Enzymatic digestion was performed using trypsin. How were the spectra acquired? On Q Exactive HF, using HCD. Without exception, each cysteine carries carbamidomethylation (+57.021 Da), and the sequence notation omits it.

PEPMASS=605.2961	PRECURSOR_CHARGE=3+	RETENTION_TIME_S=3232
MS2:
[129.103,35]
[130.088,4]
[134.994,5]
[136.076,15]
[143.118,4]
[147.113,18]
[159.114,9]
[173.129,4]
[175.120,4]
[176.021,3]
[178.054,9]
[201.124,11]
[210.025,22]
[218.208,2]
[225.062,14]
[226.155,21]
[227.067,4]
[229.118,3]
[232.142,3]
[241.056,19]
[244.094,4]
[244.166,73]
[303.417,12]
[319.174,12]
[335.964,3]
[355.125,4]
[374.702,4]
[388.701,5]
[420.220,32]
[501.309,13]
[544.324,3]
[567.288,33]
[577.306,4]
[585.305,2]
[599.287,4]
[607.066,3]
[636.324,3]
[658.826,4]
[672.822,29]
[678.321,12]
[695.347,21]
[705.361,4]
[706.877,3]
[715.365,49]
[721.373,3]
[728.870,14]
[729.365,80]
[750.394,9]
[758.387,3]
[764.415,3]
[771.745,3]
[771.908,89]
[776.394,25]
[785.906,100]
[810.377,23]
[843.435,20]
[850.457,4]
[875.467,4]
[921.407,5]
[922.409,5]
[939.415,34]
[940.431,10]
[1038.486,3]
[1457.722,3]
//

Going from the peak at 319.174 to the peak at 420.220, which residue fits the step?
The step is 101.046; threonine (T) has residue mass 101.048 and matches it.

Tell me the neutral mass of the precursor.
1812.866 Da, which is the difference m/z − 1.00728 multiplied by 3.

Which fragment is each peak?
175.120 is y1+ | 232.142 is y2+ | 319.174 is y3+ | 420.220 is y4+ | 567.288 is y5+ | 695.347 is y6+ | 810.377 is y7+ | 939.415 is y8+ | 1038.486 is y9+ | 577.306 is b5+ | 705.361 is b6+ | 776.394 is b7+ | 388.701 is b7++ | 875.467 is b8+ | 678.321 is y6-NH3+ | 921.407 is y8-H2O+ | 758.387 is b7-H2O+ | 599.287 is parent-H2O+++ | 136.076 is imm. Y | 922.409 is y8-H2O+ isotope

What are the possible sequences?
YGKVEQAVEDQFTSGR
Confidence: near certain, 99%

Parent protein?
40S ribosomal protein S8 (Dvir\GJ10625, B4M5R4), residues 157 to 172.